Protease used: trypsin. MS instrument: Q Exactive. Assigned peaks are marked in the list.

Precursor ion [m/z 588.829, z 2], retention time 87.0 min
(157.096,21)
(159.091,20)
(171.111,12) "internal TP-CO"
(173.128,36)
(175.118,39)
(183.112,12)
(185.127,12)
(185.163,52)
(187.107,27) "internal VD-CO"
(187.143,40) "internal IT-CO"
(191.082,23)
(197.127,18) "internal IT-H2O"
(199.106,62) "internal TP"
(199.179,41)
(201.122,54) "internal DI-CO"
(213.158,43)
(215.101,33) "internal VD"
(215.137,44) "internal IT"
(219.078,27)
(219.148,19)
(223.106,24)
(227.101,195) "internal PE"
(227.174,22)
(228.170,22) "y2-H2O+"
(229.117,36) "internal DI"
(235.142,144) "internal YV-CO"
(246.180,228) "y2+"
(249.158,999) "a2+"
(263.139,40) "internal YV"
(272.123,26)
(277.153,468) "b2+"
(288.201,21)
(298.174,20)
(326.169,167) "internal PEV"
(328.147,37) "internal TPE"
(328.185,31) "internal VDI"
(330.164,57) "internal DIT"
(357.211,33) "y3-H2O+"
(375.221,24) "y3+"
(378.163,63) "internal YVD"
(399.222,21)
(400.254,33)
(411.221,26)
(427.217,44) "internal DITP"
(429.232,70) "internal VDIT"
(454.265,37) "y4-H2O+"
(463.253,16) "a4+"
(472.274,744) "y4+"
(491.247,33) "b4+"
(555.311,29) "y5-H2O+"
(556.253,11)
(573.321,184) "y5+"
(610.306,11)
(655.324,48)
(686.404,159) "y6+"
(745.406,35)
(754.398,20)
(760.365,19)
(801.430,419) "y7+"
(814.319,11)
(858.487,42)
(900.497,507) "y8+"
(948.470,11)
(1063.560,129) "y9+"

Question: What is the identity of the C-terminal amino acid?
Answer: Lysine (K)

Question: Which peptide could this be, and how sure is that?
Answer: IYVDITPEVK
ID confidence: very strong, 99%
Competing matches: none close

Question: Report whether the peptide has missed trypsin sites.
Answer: No.

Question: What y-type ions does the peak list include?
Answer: y2, y3, y4, y5, y6, y7, y8 and y9.

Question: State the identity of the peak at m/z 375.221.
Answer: You are looking at y3+ at m/z 375.221, which corresponds to the last 3 residues (EVK), charge 1+.